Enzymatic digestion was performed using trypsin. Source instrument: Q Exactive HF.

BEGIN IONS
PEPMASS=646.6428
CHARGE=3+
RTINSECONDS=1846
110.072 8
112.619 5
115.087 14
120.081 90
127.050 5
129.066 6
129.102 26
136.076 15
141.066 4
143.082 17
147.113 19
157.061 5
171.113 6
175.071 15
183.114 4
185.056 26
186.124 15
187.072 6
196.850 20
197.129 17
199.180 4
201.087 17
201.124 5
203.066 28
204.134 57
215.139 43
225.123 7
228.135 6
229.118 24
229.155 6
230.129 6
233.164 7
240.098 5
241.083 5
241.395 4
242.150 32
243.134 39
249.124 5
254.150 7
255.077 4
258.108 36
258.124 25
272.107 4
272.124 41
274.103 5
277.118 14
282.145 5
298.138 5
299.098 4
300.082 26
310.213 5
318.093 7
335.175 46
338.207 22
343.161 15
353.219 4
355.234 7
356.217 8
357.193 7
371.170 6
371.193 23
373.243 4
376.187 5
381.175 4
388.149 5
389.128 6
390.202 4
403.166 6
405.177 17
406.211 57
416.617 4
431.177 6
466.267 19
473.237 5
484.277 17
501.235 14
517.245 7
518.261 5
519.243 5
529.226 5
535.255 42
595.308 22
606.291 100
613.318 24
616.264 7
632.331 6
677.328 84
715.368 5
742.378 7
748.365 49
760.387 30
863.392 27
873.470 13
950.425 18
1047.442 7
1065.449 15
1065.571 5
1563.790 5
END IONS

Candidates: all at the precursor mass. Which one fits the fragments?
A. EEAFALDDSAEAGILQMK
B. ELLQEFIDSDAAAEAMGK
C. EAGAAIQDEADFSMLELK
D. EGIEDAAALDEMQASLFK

Answer: B, ELLQEFIDSDAAAEAMGK. The matched b and y ions number 2 for A, 17 for B, 3 for C and 3 for D.

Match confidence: very strong
Peak assignments:
* 115.09 = int. AA-28
* 120.08 = imm. F
* 129.10 = y(1)-18
* 143.08 = int. AA
* 147.11 = y(1)
* 175.07 = int. DS-28
* 185.06 = int. DS-18
* 186.12 = y(2)-18
* 187.07 = int. DA
* 201.09 = int. AE
* 201.12 = int. ID-28
* 203.07 = int. DS
* 204.13 = y(2)
* 215.14 = a(2)
* 225.12 = b(2)-18
* 229.12 = int. ID
* 240.10 = int. QE-18
* 242.15 = int. LQ
* 243.13 = b(2)
* 249.12 = int. EF-28
* 258.11 = int. QE
* 272.12 = int. AAE
* 274.10 = int. SDA
* 277.12 = int. EF
* 300.08 = int. DSD-18
* 318.09 = int. DSD
* 335.18 = y(3)
* 338.21 = b(3)-18
* 343.16 = int. AAAE
* 355.23 = int. LLQ
* 356.22 = b(3)
* 371.19 = int. LQE
* 376.19 = int. FID
* 389.13 = int. DSDA
* 390.20 = int. EFI
* 403.17 = int. AEAM
* 405.18 = int. QEF
* 406.21 = y(4)
* 431.18 = int. IDSD
* 466.27 = b(4)-18
* 484.28 = b(4)
* 517.25 = y(5)-18
* 518.26 = int. LQEF
* 535.26 = y(5)
* 595.31 = b(5)-18
* 606.29 = y(6)
* 613.32 = b(5)
* 677.33 = y(7)
* 742.38 = b(6)-18
* 748.37 = y(8)
* 760.39 = b(6)
* 863.39 = y(9)
* 873.47 = b(7)
* 950.43 = y(10)
* 1047.44 = y(11)-18
* 1065.45 = y(11)